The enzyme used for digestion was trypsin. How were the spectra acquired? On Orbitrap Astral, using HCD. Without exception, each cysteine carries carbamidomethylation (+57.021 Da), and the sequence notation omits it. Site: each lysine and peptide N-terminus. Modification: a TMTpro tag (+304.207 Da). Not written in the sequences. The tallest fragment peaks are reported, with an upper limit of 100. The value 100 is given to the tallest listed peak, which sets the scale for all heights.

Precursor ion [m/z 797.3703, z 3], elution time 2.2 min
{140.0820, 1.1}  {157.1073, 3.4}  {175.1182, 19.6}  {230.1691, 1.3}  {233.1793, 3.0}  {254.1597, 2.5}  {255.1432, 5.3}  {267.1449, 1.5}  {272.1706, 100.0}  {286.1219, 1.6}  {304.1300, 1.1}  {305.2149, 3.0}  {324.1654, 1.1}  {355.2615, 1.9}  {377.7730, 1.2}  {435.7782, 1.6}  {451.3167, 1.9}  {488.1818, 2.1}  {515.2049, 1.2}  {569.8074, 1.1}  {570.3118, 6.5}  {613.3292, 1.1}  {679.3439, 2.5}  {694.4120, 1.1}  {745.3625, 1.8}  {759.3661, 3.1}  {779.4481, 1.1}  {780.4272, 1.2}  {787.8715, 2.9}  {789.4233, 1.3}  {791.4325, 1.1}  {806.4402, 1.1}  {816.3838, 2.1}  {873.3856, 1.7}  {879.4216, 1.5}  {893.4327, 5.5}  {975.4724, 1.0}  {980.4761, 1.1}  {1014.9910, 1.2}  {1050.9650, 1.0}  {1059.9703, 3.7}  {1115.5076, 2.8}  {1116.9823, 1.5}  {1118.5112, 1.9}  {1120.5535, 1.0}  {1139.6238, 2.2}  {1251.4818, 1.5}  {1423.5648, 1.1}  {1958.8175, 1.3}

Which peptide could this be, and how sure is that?
KDDGDSMCGGPGMSDPR - firm

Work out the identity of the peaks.
157.1073 -> y1-18, 175.1182 -> y1, 254.1597 -> y2-18, 255.1432 -> y2-17, 272.1706 -> y2, 286.1219 -> internal PGM, 305.2149 -> tag ion, 488.1818 -> internal PGMSD, 570.3118 -> b5^2+, 679.3439 -> b7^2+, 759.3661 -> b8^2+, 787.8715 -> b9^2+, 816.3838 -> b10^2+, 873.3856 -> y9, 893.4327 -> b12^2+, 1050.9650 -> b15-18^2+, 1059.9703 -> b15^2+, 1139.6238 -> b5, 1251.4818 -> y12

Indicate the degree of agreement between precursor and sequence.
Expected m/z 797.3725; deviation -2.8 ppm.

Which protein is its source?
CLIP-associating protein 2 (CLASP2, O75122), residues 969 to 985.

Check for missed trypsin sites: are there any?
1 skipped, after K1.

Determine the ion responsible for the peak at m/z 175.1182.
At m/z 175.1182: y1, corresponding to the last residue (R), charge 1+.